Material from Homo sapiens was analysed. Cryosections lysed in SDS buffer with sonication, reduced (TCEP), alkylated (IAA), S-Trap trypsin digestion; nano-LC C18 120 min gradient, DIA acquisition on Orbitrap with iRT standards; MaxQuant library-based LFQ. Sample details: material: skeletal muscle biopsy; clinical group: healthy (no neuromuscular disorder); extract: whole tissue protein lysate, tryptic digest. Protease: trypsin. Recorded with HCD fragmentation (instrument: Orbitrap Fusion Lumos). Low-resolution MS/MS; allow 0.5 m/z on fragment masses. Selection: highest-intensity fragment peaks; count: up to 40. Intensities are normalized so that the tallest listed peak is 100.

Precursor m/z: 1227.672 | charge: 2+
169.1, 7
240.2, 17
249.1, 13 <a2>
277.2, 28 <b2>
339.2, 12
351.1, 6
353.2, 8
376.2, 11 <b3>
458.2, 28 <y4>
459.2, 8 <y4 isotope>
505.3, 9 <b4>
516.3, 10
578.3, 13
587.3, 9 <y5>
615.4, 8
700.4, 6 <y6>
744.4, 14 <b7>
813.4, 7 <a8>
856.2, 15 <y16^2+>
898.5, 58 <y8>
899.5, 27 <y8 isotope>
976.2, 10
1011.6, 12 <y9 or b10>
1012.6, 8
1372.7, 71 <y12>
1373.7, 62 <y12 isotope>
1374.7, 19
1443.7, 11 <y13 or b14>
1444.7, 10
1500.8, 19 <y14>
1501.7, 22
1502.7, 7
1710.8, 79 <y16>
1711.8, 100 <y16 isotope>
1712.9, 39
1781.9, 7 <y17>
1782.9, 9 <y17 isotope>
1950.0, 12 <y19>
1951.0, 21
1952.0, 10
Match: LYVEPAAPLGAPTYIPTLEPVSR
Posterior probability: 99%
Modifications: none
Molecular formula: C115H180N26O33
Share of listed intensity explained: 73%
Backbone bonds with an ion: 11 of 22
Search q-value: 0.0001
From protein: Titin (TTN, Q8WZ42)
Location: 1379-1401
Species: Homo sapiens
Measured neutral mass: 2453.329 Da
Order not fixed by the main ion series: L1-Y2, P5-A6, P8-L9, G10-A11, P12-I15, P16-T17, P20-R23